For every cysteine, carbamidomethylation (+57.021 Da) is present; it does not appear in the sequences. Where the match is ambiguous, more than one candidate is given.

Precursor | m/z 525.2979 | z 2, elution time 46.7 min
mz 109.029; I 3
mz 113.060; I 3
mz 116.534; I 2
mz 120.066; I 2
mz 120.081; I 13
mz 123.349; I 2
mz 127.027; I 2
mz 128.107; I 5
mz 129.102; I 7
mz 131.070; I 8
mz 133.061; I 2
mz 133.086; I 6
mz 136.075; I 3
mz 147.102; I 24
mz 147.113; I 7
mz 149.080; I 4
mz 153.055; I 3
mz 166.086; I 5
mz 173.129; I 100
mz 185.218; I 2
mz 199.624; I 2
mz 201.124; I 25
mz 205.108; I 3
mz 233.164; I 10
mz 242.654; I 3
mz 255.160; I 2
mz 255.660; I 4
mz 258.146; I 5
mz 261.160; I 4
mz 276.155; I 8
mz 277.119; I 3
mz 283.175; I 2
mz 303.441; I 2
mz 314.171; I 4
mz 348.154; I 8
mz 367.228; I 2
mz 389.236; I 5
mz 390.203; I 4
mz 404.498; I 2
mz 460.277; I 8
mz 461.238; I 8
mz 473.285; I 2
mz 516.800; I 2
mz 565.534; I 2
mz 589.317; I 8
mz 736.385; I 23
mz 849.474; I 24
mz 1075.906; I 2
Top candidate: SIIFEALEK
How sure: very high, 99%
Alternatives: none in contention
Modifications: none
Precursor error: +0.7 ppm
Intensity explained: 72%
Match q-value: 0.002
Neutral mass: 1048.581 Da
Cleavage: one end was not made by the enzyme
Interpreted peaks: y_1 147.11; y_2 276.16; y_3 389.24; y_4 460.28; y_5 589.32; y_6 736.39; y_7 849.47; b_2 201.12; y_1-18 129.10; y_2-18 258.15; a_2 173.13; int. IF-28 233.16; int. IF 261.16; int. FE 277.12; int. EAL 314.17; int. FEA 348.15; int. IFE 390.20; int. IFEA 461.24; immonium F 120.08

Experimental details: The protease used was trypsin. The instrument was Q Exactive HF, and the fragmentation method was HCD.